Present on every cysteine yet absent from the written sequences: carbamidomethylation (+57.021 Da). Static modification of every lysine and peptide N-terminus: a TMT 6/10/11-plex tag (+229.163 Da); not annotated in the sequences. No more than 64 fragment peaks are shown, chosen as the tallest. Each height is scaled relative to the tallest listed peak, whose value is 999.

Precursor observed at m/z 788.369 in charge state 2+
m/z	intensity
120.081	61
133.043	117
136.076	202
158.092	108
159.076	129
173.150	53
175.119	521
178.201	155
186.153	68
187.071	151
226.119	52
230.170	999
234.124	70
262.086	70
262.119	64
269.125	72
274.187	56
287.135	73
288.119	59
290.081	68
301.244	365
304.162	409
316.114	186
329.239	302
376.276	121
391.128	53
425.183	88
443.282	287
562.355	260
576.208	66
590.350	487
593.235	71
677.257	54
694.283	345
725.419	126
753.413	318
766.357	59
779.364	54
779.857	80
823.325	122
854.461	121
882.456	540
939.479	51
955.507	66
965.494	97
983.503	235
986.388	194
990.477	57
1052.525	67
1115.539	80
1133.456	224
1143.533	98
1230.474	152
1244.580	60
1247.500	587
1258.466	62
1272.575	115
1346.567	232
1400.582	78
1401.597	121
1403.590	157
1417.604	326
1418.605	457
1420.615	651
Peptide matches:
1. VNFYETCEER, 99%
Share of listed intensity explained: 71%
Backbone bonds with an ion: 9 of 9
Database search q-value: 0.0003
Observed mass: 1574.723 Da
Order taken from the database: none
Peak assignments: 120.081: immonium F | 133.043: immonium C(cam) | 136.076: immonium Y | 158.092: y1-NH3 | 175.119: y1 | 230.170: cleaved tag | 234.124: NF-CO internal | 262.086: TC internal | 262.119: NF internal | 287.135: y2-NH3 | 290.081: CE internal | 301.244: a1 | 304.162: y2 | 329.239: b1 | 391.128: ETC internal | 425.183: NFY internal | 443.282: b2 | 562.355: a3 | 576.208: y4-NH3 | 590.350: b3 | 593.235: y4 | 677.257: y5-NH3 | 694.283: y5 | 725.419: a4 | 753.413: b4 | 779.364: precursor-H2O^2 | 779.857: precursor-NH3^2 | 823.325: y6 | 854.461: a5 | 882.456: b5 | 955.507: a6 | 965.494: b6-H2O | 983.503: b6 | 986.388: y7 | 1115.539: a7 | 1133.456: y8 | 1143.533: b7 | 1230.474: y9-NH3 | 1244.580: a8 | 1247.500: y9 | 1272.575: b8

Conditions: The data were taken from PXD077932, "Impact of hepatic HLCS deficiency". The sample analysed here came from Mus musculus. Enzyme used for proteolysis: trypsin. Instrument and fragmentation method: Orbitrap Fusion Lumos, HCD.